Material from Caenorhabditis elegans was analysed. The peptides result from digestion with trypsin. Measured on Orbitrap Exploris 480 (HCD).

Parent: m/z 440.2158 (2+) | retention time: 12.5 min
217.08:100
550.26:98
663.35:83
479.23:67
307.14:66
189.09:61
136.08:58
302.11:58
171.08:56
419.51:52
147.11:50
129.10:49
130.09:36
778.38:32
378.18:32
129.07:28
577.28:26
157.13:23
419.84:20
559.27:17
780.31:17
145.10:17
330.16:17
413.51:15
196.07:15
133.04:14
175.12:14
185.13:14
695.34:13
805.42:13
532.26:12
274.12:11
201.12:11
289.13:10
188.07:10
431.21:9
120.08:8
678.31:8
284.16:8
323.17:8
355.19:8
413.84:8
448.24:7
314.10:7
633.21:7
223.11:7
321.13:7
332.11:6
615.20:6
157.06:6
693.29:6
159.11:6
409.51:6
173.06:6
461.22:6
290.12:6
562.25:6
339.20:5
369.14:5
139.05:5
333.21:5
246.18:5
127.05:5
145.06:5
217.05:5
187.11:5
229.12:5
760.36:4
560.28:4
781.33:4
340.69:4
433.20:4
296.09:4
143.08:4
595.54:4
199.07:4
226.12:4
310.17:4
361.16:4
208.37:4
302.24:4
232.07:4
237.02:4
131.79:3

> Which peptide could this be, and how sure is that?
TDLATAC[+57.0215]K
Confidence: 0.99
Other candidates: none

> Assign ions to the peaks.
b2 = 217.08, y5 = 550.26, y6 = 663.35, y4 = 479.23, y2 = 307.14, a2 = 189.09, y1 = 147.11, y1-H2O = 129.10, y1-NH3 = 130.09, y7 = 778.38, y3 = 378.18, int(LA-CO) = 157.13, b3 = 330.16, imm. C(cam) = 133.04, int(LA) = 185.13, y5-H2O = 532.26, int(DL-CO) = 201.12, y2-H2O = 289.13, precursor-H2O++ = 431.21, y6-H2O++ = 323.17, y4-H2O = 461.22, y2-NH3 = 290.12, int(DL) = 229.12, y7-H2O = 760.36, b2-H2O = 199.07, int(AC[+57.0215]) = 232.07

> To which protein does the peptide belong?
STI1 domain-containing protein (hip-1, G5EE04), residues 204 to 211.

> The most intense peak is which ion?
Peak at m/z 217.08, assigned b2: the first 2 residues (TD), charge 1+.